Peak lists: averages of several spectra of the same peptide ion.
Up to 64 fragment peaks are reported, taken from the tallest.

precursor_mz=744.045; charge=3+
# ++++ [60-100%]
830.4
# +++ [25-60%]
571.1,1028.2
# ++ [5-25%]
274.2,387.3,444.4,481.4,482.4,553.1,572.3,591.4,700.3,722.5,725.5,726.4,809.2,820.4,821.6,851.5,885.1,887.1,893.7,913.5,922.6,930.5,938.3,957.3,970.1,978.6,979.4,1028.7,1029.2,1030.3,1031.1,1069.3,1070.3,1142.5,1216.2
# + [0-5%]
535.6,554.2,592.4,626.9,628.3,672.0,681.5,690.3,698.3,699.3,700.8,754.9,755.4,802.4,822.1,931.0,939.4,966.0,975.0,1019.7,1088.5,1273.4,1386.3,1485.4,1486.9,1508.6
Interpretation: VAEASIPYGSLYQEMFGLVR
Estimated probability: 0.99
Runners-up: -
Mods: none | Molecular formula: C102H156N24O30S | Monoisotopic mass: 2229.1140 Da | Cleavages seen: 16 of 19 | Source protein: Pyruvate kinase (pyk1, Q10208) | Location: 361-380 | Organism: Schizosaccharomyces pombe | Residues whose order the peaks leave open: V1-A2, P7-Y8, Y12-Q13
Labelled peaks: y2 at 274.2, y3 at 387.3, y4 at 444.4, y5 at 591.4, y6 at 722.5, y7 at 851.5, y9 at 1142.5, y10++ at 628.3, y11++ at 672.0, y12++ at 700.3, y14++ at 830.4, y15++ at 887.1, y16++ at 930.5, y17++ at 966.0, y18++ at 1030.3, b6 at 571.1, b11 at 1088.5, b13++ at 690.3, b14 at 1508.6, b14++ at 754.9, b15++ at 820.4, b17++ at 922.6, b19++ at 1028.7, b13-H2O++ at 681.5, b16-H2O++ at 885.1, b17-H2O++ at 913.5, b18-H2O++ at 970.1, b19-H2O++ at 1019.7, y5 iso1 at 592.4

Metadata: Organism(s): Schizosaccharomyces pombe. Fragmentation mode: CID. Fragment m/z values are accurate only to about 0.5.